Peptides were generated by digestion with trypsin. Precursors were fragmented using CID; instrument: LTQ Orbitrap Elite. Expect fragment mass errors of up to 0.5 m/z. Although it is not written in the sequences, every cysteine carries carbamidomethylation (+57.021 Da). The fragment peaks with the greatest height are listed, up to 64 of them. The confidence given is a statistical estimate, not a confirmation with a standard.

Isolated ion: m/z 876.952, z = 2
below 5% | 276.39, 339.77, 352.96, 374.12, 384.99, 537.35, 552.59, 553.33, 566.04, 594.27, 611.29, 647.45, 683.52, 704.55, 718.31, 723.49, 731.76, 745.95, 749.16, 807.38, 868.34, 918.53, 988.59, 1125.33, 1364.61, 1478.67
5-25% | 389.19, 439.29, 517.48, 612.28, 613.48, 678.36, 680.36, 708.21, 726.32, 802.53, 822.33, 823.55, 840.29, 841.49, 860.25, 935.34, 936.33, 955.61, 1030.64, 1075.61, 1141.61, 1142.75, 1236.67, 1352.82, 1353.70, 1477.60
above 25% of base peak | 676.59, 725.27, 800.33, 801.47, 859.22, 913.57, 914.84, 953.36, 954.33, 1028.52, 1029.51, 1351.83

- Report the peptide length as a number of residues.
  Number of residues: 15.

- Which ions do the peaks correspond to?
  389.19 -> y3, 517.48 -> y4, 800.33 -> y6, 913.57 -> y7, 1028.52 -> y8, 1141.61 -> y9, 1351.83 -> y11, 676.59 -> y11^2+, 612.28 -> b6, 725.27 -> b7, 840.29 -> b8, 953.36 -> b9, 1364.61 -> b12, 1477.60 -> b13, 384.99 -> b4-NH3, 594.27 -> b6-H2O, 708.21 -> b7-NH3, 822.33 -> b8-H2O, 935.34 -> b9-H2O, 936.33 -> b9-NH3, 374.12 -> a4, 613.48 -> b6 13C, 726.32 -> b7 13C, 801.47 -> y6 13C, 841.49 -> b8 13C, 954.33 -> b9 13C, 1029.51 -> y8 13C, 1142.75 -> y9 13C, 1352.82 -> y11 13C, 1478.67 -> b13 13C

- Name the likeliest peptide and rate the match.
  DNGDPLLDLPWQITR
Posterior probability: 99%

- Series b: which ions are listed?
  b6, b7, b8, b9, b12 and b13.